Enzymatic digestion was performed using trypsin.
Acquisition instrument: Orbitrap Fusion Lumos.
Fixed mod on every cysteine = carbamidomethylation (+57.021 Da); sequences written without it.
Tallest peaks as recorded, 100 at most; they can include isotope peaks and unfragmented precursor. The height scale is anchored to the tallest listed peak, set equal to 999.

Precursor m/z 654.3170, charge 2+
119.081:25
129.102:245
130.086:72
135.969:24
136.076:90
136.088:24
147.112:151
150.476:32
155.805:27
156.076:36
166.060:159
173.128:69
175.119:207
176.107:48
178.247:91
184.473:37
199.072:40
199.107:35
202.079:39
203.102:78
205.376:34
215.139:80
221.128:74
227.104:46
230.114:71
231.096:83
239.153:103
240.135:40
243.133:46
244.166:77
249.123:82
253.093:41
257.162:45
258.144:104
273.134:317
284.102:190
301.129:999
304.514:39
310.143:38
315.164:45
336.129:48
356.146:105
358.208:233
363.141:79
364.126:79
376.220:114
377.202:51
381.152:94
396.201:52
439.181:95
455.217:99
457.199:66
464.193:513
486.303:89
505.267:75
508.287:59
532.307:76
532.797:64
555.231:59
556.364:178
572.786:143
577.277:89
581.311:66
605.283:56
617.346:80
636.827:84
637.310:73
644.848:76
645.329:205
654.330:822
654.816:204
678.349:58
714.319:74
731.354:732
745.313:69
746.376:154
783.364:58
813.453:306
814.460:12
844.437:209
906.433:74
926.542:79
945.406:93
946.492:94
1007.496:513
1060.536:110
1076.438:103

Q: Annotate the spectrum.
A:
y1 147.112
y3 376.220
y4 505.267
y6 731.354
y7 844.437
y8 1007.496
y9^2 572.786
b2 301.129
b3 464.193
b4 577.277
y1-18 129.102
y1-17 130.086
y2-18 257.162
y2-17 258.144
y3-18 358.208
y6-17 714.319
a2 273.134
int PE-28 199.107
int ET-28 203.102
int PE 227.104
int TQ 230.114
int ET 231.096
int PEE 356.146
immonium Y 136.076

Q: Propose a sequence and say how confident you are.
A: YHYLPEETQK
Conf.: near certain
Next best: none found

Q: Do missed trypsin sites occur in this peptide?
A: No, none.